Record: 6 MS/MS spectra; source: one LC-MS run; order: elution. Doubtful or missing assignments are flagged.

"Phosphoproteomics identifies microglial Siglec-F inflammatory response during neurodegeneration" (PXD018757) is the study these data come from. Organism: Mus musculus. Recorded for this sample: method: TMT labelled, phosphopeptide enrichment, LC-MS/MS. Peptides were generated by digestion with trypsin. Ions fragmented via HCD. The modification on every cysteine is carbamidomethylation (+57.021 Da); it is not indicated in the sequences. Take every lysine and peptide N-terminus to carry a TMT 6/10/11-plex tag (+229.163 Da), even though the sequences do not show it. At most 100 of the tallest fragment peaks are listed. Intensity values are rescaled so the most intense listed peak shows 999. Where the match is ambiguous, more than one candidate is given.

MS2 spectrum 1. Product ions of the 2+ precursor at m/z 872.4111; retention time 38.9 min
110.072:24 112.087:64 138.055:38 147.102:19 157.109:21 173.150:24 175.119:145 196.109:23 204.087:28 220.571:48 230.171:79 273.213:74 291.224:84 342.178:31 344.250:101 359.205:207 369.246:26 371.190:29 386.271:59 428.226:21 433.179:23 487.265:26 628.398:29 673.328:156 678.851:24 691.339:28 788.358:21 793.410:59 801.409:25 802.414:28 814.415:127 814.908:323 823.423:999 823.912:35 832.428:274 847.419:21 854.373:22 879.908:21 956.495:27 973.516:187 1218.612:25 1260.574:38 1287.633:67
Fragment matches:
| m/z | ion |
|---|---|
| 175.119 | y1 |
| 359.205 | y3 |
| 386.271 | b1 |
| 628.398 | b3 |
| 973.516 | b6 |
| 487.265 | b6(2+) |
| 1218.612 | b9 |
| 157.109 | y1-18 |
| 342.178 | y3-17 |
| 428.226 | y4-98 |
| 673.328 | y7-98 |
| 788.358 | y8-98 |
| 1260.574 | y12-98 |
| 956.495 | b6-17 |
| 1287.633 | b10-98 |
| 823.423 | parent-98(2+) |
| 112.087 | imm(R-17) |
| 230.171 | intact tag |
ID: RLETEDTSGS[Phospho]PSR, confident
Calculated monoisotopic mass: 1742.8039 Da; Matched intensity: 59%; Protein: Lamin-B2 (Lmnb2, P21619); Taxon: Mus musculus; Residues the ladder does not order: L2-E3, T4-D6, T7-G9, P11-S12

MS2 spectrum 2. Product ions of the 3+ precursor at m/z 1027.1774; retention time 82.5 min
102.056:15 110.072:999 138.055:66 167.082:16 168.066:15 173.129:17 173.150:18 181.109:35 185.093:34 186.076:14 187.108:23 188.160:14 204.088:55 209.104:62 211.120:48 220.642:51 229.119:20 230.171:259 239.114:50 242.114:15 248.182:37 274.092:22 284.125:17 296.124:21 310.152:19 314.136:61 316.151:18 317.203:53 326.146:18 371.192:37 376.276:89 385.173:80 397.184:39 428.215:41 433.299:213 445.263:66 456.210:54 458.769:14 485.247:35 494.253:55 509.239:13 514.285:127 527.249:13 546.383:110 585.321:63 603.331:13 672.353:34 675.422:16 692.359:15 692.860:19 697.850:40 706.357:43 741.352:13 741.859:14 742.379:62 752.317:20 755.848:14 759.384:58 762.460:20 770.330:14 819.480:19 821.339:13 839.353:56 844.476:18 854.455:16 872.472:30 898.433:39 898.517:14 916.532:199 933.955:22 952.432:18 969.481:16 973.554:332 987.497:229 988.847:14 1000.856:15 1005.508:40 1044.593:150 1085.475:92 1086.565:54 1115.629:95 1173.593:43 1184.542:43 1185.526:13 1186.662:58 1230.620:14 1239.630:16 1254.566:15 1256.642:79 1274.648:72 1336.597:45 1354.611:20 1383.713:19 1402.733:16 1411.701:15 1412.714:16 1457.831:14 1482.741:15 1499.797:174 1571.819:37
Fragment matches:
| m/z | ion |
|---|---|
| 376.276 | y1 |
| 433.299 | y2 |
| 546.383 | y3 |
| 675.422 | y4 |
| 762.460 | y5 |
| 819.480 | y6 |
| 916.532 | y7 |
| 458.769 | y7(2+) |
| 973.554 | y8 |
| 1044.593 | y9 |
| 1115.629 | y10 |
| 1186.662 | y11 |
| 1402.733 | y13 |
| 1499.797 | y14 |
| 854.455 | y16(2+) |
| 317.203 | b1 |
| 445.263 | b2 |
| 770.330 | b5 |
| 1085.475 | b8 |
| 1184.542 | b9 |
| 898.517 | y7-18 |
| 514.285 | b3-98 |
| 585.321 | b4-98 |
| 672.353 | b5-98 |
| 752.317 | b5-18 |
| 759.384 | b6-98 |
| 839.353 | b6-18 |
| 872.472 | b7-98 |
| 952.432 | b7-18 |
| 987.497 | b8-98 |
| 1086.565 | b9-98 |
| 1173.593 | b10-98 |
| 1274.648 | b11-98 |
| 1354.611 | b11-18 |
| 1411.701 | b12-98 |
| 706.357 | b12-98(2+) |
| 1482.741 | b13-98 |
| 898.433 | b16-98(2+) |
| 933.955 | b17-98(2+) |
| 969.481 | b18-98(2+) |
| 167.082 | PS-18 internal |
| 181.109 | HA-28 internal |
| 185.093 | PS internal |
| 187.108 | VS internal |
| 209.104 | HA internal |
| 211.120 | TH-28 internal |
| 229.119 | ID internal |
| 239.114 | TH internal |
| 242.114 | PGS internal |
| 296.124 | PSE-18 internal |
| 310.152 | THA internal |
| 314.136 | PSE internal |
| 316.151 | SID internal |
| 326.146 | STH internal |
| 385.173 | APSE internal |
| 397.184 | STHA internal |
| 456.210 | PSEAA internal |
| 527.249 | PSEAAA internal |
| 102.056 | imm(E) |
| 110.072 | imm(H) |
| 230.171 | intact tag |
| 1412.714 | b12-98+i |
ID: SQS[Phospho]ASSIDVSTHAPSEAAAGPGSELGK, fairly confident; alternatively SQSAS[Phospho]SIDVSTHAPSEAAAGPGSELGK, doubtful
The site of the modification is ambiguous.
Calculated monoisotopic mass: 3078.4912 Da; Matched intensity: 82%; Protein: Phosphatidylinositide phosphatase SAC2 (Inpp5f, Q8CDA1); Taxon: Mus musculus; Residues the ladder does not order: S3-S5, S6-D8, S10-T11, H12-A13, S15-E16

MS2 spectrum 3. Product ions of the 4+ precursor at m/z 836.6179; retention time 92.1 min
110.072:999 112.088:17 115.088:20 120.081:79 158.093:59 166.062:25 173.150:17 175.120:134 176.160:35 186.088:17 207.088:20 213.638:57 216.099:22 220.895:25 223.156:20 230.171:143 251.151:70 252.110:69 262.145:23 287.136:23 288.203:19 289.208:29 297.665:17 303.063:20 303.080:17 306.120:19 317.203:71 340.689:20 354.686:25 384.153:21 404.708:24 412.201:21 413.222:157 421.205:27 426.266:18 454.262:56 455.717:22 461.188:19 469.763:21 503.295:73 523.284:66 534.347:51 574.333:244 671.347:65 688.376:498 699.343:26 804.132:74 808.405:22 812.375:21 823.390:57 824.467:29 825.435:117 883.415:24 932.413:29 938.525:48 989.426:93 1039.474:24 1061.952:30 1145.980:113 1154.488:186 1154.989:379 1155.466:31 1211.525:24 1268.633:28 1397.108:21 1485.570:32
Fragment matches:
| m/z | ion |
|---|---|
| 175.120 | y1 |
| 288.203 | y2 |
| 503.295 | y4 |
| 574.333 | y5 |
| 688.376 | y6 |
| 825.435 | y7 |
| 413.222 | y7(2+) |
| 938.525 | y8 |
| 469.763 | y8(2+) |
| 1268.633 | y12 |
| 317.203 | b1 |
| 454.262 | b2 |
| 461.188 | b6(2+) |
| 158.093 | y1-17 |
| 671.347 | y6-17 |
| 808.405 | y7-17 |
| 404.708 | y7-17(2+) |
| 883.415 | y16-18(2+) |
| 523.284 | b3-98 |
| 262.145 | b3-98(2+) |
| 297.665 | b4-98(2+) |
| 354.686 | b5-98(2+) |
| 823.390 | b6-98 |
| 412.201 | b6-98(2+) |
| 455.717 | b7-98(2+) |
| 989.426 | b15-98(2+) |
| 1154.488 | b19-98(2+) |
| 289.208 | a1 |
| 426.266 | a2 |
| 186.088 | AN internal |
| 216.099 | TN internal |
| 223.156 | LH-28 internal |
| 251.151 | LH internal |
| 252.110 | HN internal |
| 287.136 | NAT internal |
| 110.072 | imm(H) |
| 112.088 | imm(R-17) |
| 120.081 | imm(F) |
| 230.171 | intact tag |
| 1154.989 | b19-98(2+)+i |
ID: SHS[Phospho]ANDSEEFFREDDSGADLHNATNLR, confident
Calculated monoisotopic mass: 3342.4378 Da; Matched intensity: 83%; Residues the ladder does not order: S3-D6, S7-D15, S16-D19, T24-N25

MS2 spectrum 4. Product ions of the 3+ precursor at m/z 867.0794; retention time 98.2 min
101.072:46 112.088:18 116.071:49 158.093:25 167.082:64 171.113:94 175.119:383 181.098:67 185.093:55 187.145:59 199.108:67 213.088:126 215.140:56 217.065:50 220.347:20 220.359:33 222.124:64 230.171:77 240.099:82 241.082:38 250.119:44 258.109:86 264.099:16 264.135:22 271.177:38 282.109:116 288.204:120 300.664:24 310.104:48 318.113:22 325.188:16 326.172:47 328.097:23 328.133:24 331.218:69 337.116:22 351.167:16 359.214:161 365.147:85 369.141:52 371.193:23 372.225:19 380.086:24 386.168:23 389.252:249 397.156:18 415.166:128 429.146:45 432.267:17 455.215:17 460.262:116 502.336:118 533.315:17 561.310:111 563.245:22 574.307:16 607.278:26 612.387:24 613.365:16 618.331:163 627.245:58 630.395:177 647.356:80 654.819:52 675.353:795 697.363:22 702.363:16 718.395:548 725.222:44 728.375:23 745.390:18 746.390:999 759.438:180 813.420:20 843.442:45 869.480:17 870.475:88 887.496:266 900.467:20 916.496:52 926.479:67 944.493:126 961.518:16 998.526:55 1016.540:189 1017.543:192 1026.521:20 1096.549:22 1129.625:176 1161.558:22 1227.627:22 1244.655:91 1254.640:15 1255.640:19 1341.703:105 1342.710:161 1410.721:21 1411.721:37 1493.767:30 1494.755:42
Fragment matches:
| m/z | ion |
|---|---|
| 175.119 | y1 |
| 288.204 | y2 |
| 389.252 | y3 |
| 502.336 | y4 |
| 630.395 | y5 |
| 759.438 | y6 |
| 887.496 | y7 |
| 1016.540 | y8 |
| 1129.625 | y9 |
| 1244.655 | y10 |
| 1341.703 | y11 |
| 359.214 | b1 |
| 460.262 | b2 |
| 561.310 | b3 |
| 618.331 | b4 |
| 675.353 | b5 |
| 746.390 | b6 |
| 843.442 | b7 |
| 944.493 | b8 |
| 158.093 | y1-17 |
| 271.177 | y2-17 |
| 372.225 | y3-17 |
| 612.387 | y5-18 |
| 613.365 | y5-17 |
| 869.480 | y7-18 |
| 870.475 | y7-17 |
| 998.526 | y8-18 |
| 1227.627 | y10-17 |
| 1410.721 | y12-98 |
| 728.375 | b6-18 |
| 926.479 | b8-18 |
| 331.218 | a1 |
| 432.267 | a2 |
| 533.315 | a3 |
| 647.356 | a5 |
| 718.395 | a6 |
| 916.496 | a8 |
| 171.113 | PT-28 internal |
| 181.098 | PT-18 internal |
| 185.093 | PD-28 internal |
| 187.145 | LT-28 internal |
| 199.108 | PT internal |
| 213.088 | PD internal |
| 215.140 | LT internal |
| 240.099 | EQ-18 internal |
| 258.109 | EQ internal |
| 326.172 | PDL internal |
| 371.193 | LEQ internal |
| 380.086 | S[Phospho]PD internal |
| 386.168 | QEQ internal |
| 455.215 | PDLE internal |
| 725.222 | PTM[Oxidation]S[Phospho]PD internal |
| 101.072 | imm(Q) |
| 112.088 | imm(R-17) |
| 230.171 | intact tag |
| 1017.543 | y8+i |
| 1342.710 | y11+i |
ID: ETTGGAPTM[Oxidation]S[Phospho]PDLEQEQLTIR, confident
Calculated monoisotopic mass: 2598.2087 Da; Matched intensity: 82%; Protein: Reticulon-3 (Rtn3, Q9ES97); Taxon: Mus musculus; Residues the ladder does not order: M9-S10

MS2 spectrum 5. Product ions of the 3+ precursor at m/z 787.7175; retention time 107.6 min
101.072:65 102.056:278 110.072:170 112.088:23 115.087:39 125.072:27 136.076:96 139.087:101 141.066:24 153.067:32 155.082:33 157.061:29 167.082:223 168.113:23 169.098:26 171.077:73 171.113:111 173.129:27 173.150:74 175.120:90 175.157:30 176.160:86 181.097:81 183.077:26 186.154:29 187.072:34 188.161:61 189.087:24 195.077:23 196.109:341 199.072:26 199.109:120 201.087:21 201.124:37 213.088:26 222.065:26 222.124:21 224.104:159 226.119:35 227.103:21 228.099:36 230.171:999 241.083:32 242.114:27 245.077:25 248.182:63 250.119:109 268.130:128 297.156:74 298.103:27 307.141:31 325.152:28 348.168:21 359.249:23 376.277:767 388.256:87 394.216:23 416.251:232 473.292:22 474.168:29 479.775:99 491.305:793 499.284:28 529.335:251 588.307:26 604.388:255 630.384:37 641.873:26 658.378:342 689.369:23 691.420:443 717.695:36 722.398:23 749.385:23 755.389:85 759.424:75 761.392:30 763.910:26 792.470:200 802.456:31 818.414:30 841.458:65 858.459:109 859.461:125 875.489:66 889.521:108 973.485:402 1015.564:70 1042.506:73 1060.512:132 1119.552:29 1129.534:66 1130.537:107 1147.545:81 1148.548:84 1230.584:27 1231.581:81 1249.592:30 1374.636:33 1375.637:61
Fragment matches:
| m/z | ion |
|---|---|
| 376.277 | y1 |
| 491.305 | y2 |
| 604.388 | y3 |
| 691.420 | y4 |
| 792.470 | y5 |
| 889.521 | y6 |
| 416.251 | b1 |
| 529.335 | b2 |
| 658.378 | b3 |
| 858.459 | b5 |
| 973.485 | b6 |
| 1060.512 | b7 |
| 1147.545 | b8 |
| 359.249 | y1-17 |
| 473.292 | y2-18 |
| 479.775 | y7-98(2+) |
| 1015.564 | y8-98 |
| 1042.506 | b7-18 |
| 1129.534 | b8-18 |
| 1230.584 | b9-18 |
| 1374.636 | b11-98 |
| 388.256 | a1 |
| 630.384 | a3 |
| 1119.552 | a8 |
| 171.077 | ST-18 internal |
| 171.113 | PT-28 internal |
| 173.129 | SI-28 internal |
| 181.097 | PT-18 internal |
| 183.077 | EA-18 internal |
| 187.072 | AD internal |
| 189.087 | ST internal |
| 199.109 | PT internal |
| 201.087 | EA internal |
| 201.124 | SI internal |
| 102.056 | imm(E) |
| 230.171 | intact tag |
| 1148.548 | b8+i |
ID: WLEEADSSTGS[Phospho]PTSIDK, confident
Calculated monoisotopic mass: 2360.1190 Da; Matched intensity: 65%; Residues the ladder does not order: E4-A5, T9-S11

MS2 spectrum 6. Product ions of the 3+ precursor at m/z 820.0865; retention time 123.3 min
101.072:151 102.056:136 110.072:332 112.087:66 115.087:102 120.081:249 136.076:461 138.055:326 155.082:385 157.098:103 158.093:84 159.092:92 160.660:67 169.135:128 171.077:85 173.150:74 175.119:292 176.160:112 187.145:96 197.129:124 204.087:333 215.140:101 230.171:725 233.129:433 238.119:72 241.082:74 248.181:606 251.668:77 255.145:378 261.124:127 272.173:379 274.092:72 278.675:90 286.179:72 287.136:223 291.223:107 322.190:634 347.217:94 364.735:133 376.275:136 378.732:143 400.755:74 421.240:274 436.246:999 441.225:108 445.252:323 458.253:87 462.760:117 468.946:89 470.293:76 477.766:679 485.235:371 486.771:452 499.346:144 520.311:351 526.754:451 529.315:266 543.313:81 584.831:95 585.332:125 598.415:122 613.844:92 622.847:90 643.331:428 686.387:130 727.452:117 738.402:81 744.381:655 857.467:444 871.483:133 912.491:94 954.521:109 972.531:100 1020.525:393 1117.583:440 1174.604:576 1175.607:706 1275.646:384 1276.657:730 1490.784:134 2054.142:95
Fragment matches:
| m/z | ion |
|---|---|
| 175.119 | y1 |
| 272.173 | y2 |
| 458.253 | y3 |
| 643.331 | y5 |
| 744.381 | y6 |
| 857.467 | y7 |
| 1020.525 | y8 |
| 1117.583 | y9 |
| 1174.604 | y10 |
| 1275.646 | y11 |
| 485.235 | b6(2+) |
| 158.093 | y1-17 |
| 255.145 | y2-17 |
| 441.225 | y3-17 |
| 470.293 | b2-17 |
| 278.675 | b3-98(2+) |
| 322.190 | b4-98(2+) |
| 378.732 | b5-98(2+) |
| 871.483 | b6-98 |
| 436.246 | b6-98(2+) |
| 972.531 | b7-98 |
| 486.771 | b7-98(2+) |
| 526.754 | b7-18(2+) |
| 543.313 | b8-98(2+) |
| 155.082 | GP internal |
| 187.145 | TI-28 internal |
| 197.129 | TI-18 internal |
| 215.140 | TI internal |
| 233.129 | PY-28 internal |
| 261.124 | PY internal |
| 287.136 | TGQ internal |
| 101.072 | imm(Q) |
| 112.087 | imm(R-17) |
| 136.076 | imm(Y) |
| 159.092 | imm(W) |
| 230.171 | intact tag |
| 1175.607 | y10+i |
ID: RTS[Phospho]SLDTITGPYLTGQWPR, leaning; alternatively RTSS[Phospho]LDTITGPYLTGQWPR, doubtful; alternatively RT[Phospho]SSLDTITGPYLTGQWPR, doubtful
The site of the modification is ambiguous.
Protein: Glucocorticoid-induced transcript 1 protein (Glcci1, Q8K3I9); Taxon: Mus musculus